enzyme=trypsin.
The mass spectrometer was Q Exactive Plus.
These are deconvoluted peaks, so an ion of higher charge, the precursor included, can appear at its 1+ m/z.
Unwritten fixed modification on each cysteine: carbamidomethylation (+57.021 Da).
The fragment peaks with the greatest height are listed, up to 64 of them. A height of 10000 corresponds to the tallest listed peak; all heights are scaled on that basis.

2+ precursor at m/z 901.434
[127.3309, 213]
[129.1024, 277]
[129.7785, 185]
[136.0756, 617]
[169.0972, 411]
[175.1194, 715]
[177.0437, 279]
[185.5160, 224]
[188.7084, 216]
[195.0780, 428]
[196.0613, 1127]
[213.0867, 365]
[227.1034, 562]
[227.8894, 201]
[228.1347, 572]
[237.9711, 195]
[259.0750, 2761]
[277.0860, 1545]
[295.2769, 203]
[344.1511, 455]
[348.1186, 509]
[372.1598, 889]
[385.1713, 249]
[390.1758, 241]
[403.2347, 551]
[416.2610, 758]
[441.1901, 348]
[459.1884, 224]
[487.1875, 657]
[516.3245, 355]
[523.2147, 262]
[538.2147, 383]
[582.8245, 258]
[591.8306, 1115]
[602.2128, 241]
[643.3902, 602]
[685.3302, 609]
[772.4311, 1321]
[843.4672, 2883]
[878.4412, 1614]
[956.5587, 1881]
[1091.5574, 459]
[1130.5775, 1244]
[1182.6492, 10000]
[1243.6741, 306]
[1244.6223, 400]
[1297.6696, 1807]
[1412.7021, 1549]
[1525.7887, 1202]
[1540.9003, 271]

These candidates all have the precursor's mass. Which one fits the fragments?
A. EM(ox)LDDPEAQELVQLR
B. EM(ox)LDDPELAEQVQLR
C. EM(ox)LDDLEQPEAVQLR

The peptide is EM(ox)LDDPELAEQVQLR (B).

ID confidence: almost certain, 99%
Peaks accounted for:
y1+ 175.12
y3+ 416.26
y5+ 643.39
y6+ 772.43
y7+ 843.47
y8+ 956.56
y10+ 1182.65
y10++ 591.83
y11+ 1297.67
y12+ 1412.70
y13+ 1525.79
b2+ 277.09
b3+ 390.18
y10-H2O++ 582.82
b2-CH4SO+ 213.09
b2-H2O+ 259.08
b3-H2O+ 372.16
b4-H2O+ 487.19
b5-H2O+ 602.21
internal PE 227.10
internal QV 228.13